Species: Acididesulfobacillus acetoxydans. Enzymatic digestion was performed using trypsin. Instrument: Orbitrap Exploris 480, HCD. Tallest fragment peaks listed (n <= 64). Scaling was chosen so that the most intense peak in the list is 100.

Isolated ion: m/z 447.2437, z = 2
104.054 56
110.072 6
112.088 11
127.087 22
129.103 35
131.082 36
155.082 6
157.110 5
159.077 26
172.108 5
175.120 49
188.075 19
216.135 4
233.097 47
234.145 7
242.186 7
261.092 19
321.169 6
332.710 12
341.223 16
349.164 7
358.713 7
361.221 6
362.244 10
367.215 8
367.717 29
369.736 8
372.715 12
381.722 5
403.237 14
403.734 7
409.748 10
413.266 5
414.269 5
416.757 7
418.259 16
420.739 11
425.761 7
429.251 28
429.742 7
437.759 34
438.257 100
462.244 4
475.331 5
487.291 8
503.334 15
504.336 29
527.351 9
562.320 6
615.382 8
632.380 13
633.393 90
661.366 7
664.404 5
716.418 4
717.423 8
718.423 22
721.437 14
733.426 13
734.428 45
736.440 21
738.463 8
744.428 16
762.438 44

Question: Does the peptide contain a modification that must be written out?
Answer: No, there is none to report.

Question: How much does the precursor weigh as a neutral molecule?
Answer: It is 892.473 Da, since (m/z − 1.00728) × 2 gives that value.

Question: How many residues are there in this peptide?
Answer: 8 residues long.

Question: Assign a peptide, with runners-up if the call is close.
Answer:
1) MEGTLKSK, 0.98

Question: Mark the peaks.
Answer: M immonium at 104.054, y1-18 at 129.103, y2-18 at 216.135, a2 at 233.097, y2 at 234.145, b2 at 261.092, y3 at 362.244, y7-18(2+) at 372.715, y7(2+) at 381.722, y4 at 475.331, y6-18 at 615.382, y6 at 633.393, y7-18 at 744.428, y7 at 762.438

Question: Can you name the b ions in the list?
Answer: b2.

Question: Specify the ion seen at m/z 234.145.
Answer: Assignment for m/z 234.145: y2, i.e. the last 2 residues (SK), charge 1+.

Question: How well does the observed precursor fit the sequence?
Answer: m/z calculated: 447.2417. Resulting error: +4.5 ppm.